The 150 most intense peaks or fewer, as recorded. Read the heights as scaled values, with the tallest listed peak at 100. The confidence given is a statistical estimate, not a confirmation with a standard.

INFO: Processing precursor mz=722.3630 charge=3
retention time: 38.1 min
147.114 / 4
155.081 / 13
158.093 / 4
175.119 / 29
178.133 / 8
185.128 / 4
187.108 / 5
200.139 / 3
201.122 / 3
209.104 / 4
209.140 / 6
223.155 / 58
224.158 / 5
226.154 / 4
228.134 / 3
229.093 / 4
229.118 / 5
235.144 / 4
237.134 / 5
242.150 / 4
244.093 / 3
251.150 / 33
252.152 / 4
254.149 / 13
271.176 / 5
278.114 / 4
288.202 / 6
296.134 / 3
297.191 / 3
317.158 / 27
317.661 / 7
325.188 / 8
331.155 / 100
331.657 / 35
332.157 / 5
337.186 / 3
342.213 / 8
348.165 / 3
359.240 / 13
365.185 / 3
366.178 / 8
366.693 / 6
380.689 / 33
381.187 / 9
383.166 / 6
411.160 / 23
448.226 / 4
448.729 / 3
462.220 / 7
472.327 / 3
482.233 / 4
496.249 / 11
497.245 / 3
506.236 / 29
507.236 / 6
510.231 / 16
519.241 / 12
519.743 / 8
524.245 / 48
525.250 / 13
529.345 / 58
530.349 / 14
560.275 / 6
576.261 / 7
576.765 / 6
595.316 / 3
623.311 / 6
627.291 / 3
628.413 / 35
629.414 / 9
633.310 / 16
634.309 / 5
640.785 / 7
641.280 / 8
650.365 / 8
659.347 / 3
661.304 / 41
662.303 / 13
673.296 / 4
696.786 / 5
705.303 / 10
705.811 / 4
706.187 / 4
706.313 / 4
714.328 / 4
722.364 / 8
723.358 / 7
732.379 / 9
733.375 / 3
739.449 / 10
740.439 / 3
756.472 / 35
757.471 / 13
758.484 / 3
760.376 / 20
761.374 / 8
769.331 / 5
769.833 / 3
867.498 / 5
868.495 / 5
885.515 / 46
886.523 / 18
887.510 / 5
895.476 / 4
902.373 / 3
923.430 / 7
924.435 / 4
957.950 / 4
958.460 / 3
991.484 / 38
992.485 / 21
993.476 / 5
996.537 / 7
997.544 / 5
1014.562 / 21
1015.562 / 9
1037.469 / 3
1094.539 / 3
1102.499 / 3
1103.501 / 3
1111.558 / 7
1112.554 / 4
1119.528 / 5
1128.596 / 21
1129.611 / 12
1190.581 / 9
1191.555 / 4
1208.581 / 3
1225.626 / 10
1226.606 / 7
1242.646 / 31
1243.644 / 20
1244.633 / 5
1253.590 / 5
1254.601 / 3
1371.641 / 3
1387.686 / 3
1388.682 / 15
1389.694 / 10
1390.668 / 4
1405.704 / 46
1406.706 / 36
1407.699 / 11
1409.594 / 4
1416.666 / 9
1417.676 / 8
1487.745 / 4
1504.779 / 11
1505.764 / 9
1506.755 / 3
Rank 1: HIDSAHVYNNEEQVGLAIR (confidence 0.99)
Modified residues: none | Formula: C93H145N29O31 | Calculated monoisotopic mass: 2164.0661 Da | Mass error: +0.5 ppm | Intensity explained: 78% | Bonds covered: 16 of 18 | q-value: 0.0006 | From protein: Aldo-keto reductase family 1 member C2 (AKR1C2, P52895) | Measured neutral mass: 2164.067 Da | Termini: one end was not made by the enzyme
Assignments: [(175.119, "y1"), (288.202, "y2"), (359.240, "y3"), (472.327, "y4"), (529.345, "y5"), (628.413, "y6"), (756.472, "y7"), (885.515, "y8"), (1014.562, "y9"), (1128.596, "y10"), (1242.646, "y11"), (1405.704, "y12"), (1504.779, "y13"), (251.150, "b2"), (366.178, "b3"), (524.245, "b5"), (661.304, "b6"), (331.155, "b6^2"), (760.376, "b7"), (380.689, "b7^2"), (923.430, "b8"), (462.220, "b8^2"), (1037.469, "b9"), (519.241, "b9^2"), (576.261, "b10^2"), (640.785, "b11^2"), (1409.594, "b12"), (705.303, "b12^2"), (769.331, "b13^2"), (158.093, "y1-NH3"), (271.176, "y2-NH3"), (342.213, "y3-NH3"), (739.449, "y7-NH3"), (867.498, "y8-H2O"), (996.537, "y9-H2O"), (1111.558, "y10-NH3"), (1225.626, "y11-NH3"), (1387.686, "y12-H2O"), (1388.682, "y12-NH3"), (1487.745, "y13-NH3"), (348.165, "b3-H2O"), (506.236, "b5-H2O"), (510.231, "b9-H2O^2"), (696.786, "b12-NH3^2"), (223.155, "a2"), (496.249, "a5"), (633.310, "a6"), (732.379, "a7"), (722.364, "prec^3"), (185.128, "internal LA"), (200.139, "internal QV-CO"), (201.122, "internal ID-CO"), (209.104, "internal AH"), (209.140, "internal HV-CO"), (228.134, "internal QV"), (229.093, "internal NN"), (229.118, "internal ID"), (237.134, "internal HV"), (242.150, "internal GLA"), (244.093, "internal NE"), (278.114, "internal YN"), (296.134, "internal SAH"), (411.160, "internal DSAH"), (224.158, "a2+i"), (252.152, "b2+i"), (331.657, "b6^2+i"), (332.157, "b6^2+2i"), (381.187, "b7^2+i"), (507.236, "b5-H2O+i"), (519.743, "b9^2+i"), (525.250, "b5+i"), (530.349, "y5+i"), (576.765, "b10^2+i"), (629.414, "y6+i"), (634.309, "a6+i"), (641.280, "b11^2+i"), (662.303, "b6+i"), (705.811, "b12^2+i"), (706.313, "b12^2+2i"), (757.471, "y7+i"), (761.374, "b7+i"), (769.833, "b13^2+i"), (868.495, "y8-H2O+i"), (886.523, "y8+i"), (924.435, "b8+i"), (997.544, "y9-H2O+i"), (1015.562, "y9+i"), (1112.554, "y10-NH3+i"), (1243.644, "y11+i"), (1389.694, "y12-NH3+i"), (1406.706, "y12+i"), (1407.699, "y12+2i")]

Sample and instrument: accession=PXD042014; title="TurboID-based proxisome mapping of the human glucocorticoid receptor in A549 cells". Species of origin: Homo sapiens. Recorded for this sample: strain: A549; material: cells; extract: streptavidin pull-down of biotinylated proteins. Proteins were cut into peptides with trypsin. The peptide ions were fragmented by HCD; the mass spectrometer was Q Exactive HF.